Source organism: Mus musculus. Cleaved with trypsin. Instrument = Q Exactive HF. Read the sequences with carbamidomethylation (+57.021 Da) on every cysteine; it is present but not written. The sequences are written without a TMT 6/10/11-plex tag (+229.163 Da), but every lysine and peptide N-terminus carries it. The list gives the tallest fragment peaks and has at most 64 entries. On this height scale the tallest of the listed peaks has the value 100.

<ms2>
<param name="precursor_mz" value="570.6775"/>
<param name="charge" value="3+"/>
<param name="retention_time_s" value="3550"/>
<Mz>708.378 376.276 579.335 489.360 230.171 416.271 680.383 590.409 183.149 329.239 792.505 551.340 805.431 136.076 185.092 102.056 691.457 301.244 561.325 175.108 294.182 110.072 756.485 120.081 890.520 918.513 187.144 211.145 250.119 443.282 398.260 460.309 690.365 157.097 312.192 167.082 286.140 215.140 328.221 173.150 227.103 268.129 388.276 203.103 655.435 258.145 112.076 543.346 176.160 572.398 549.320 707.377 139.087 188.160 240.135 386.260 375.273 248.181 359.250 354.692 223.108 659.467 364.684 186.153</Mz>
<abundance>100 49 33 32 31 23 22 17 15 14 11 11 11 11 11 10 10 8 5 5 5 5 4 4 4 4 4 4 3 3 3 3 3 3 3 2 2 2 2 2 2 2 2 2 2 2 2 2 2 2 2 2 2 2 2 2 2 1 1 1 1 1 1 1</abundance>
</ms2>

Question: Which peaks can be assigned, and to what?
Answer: b4 708.378 | y1 376.276 | b3 579.335 | y2 489.360 | intact tag 230.171 | b2 416.271 | a4 680.383 | y3 590.409 | internal PI-CO 183.149 | b1 329.239 | y5 792.505 | a3 551.340 | b5 805.431 | imm. Y 136.076 | internal TT-H2O 185.092 | imm. E 102.056 | y4 691.457 | a1 301.244 | b3-H2O 561.325 | internal TT-CO 175.108 | internal PIT-H2O 294.182 | a6 890.520 | b6 918.513 | internal IT-CO 187.144 | internal PI 211.145 | b2-H2O 398.260 | b4-H2O 690.365 | internal PIT 312.192 | internal IT 215.140 | internal EP 227.103 | a2 388.276 | internal TT 203.103 | y3-H2O 572.398 | y1-NH3 359.250

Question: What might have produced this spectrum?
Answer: VSYEPITTTLK (very high, 99%)

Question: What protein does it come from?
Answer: Sodium channel protein type 3 subunit alpha (Scn3a, A2ASI5), residues 1838 to 1848 (not unique: other genes encoding it, 3).

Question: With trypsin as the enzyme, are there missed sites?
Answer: No, none.

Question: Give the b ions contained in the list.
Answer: b1, b2, b3, b4, b5 and b6.

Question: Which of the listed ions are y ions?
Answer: y1, y2, y3, y4 and y5.